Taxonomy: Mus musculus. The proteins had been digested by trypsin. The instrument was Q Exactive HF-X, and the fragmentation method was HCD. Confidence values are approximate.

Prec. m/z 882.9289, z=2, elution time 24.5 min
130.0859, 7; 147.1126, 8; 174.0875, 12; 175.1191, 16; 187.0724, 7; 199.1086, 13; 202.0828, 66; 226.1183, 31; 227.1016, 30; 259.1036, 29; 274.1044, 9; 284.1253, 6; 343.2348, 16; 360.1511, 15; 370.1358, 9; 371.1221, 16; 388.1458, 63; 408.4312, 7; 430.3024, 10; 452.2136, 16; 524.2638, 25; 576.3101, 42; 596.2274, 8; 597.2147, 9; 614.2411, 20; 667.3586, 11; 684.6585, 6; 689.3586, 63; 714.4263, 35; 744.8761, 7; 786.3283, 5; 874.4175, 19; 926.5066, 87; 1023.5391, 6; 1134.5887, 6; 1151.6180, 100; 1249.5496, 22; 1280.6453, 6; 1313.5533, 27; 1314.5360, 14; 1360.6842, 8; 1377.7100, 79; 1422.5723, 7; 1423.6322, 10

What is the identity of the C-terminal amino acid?
K (lysine).

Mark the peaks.
y1 = 147.1126, y3 = 343.2348, y6 = 714.4263, y8 = 926.5066, y10 = 1151.6180, y10++ = 576.3101, y11 = 1280.6453, y12 = 1377.7100, y12++ = 689.3586, b2 = 202.0828, b3 = 259.1036, b4 = 388.1458, b6 = 614.2411, y1-NH3 = 130.0859, y10-NH3 = 1134.5887, y12-NH3 = 1360.6842, y13-H2O++ = 744.8761, b4-H2O = 370.1358, b4-NH3 = 371.1221, b6-H2O = 596.2274, b6-NH3 = 597.2147, a2 = 174.0875, a4 = 360.1511, prec-NH3++ = 874.4175, int GE = 187.0724, int EP-CO = 199.1086, int PQ = 226.1183, int EP = 227.1016, int SGE = 274.1044, int GEP = 284.1253, int PEPQ = 452.2136

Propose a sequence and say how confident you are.
* NSGEPEPQPDSQRPVK [high, 99%]

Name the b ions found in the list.
b2, b3, b4 and b6.

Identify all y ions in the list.
y1, y3, y6, y8, y10, y11 and y12.